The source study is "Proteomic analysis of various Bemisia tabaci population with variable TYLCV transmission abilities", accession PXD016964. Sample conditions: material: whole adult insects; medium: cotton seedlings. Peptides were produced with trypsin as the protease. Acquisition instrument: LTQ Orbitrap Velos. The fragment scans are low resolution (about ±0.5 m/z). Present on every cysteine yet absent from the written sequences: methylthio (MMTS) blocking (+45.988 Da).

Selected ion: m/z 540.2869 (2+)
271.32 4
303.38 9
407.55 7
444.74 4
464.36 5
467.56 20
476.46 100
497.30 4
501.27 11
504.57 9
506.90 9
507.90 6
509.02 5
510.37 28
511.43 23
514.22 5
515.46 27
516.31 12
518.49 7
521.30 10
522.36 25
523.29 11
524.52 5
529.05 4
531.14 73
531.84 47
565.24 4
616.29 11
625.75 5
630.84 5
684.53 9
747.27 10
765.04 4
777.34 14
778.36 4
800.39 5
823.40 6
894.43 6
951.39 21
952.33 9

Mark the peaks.
- 303.38: y(2)
- 515.46: y(4)
- 616.29: y(5)
- 747.27: y(6)
- 894.43: y(7)
- 951.39: y(8)
- 476.46: y(8) 2+
- 464.36: b(4)
- 565.24: b(5)
- 777.34: b(7)
- 497.30: y(4)-H2O
- 531.14: precursor-H2O 2+
- 516.31: y(4) isotope
- 778.36: b(7) isotope
- 952.33: y(8) isotope

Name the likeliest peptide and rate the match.
KGFMTPDRK [high]

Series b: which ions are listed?
b4, b5 and b7.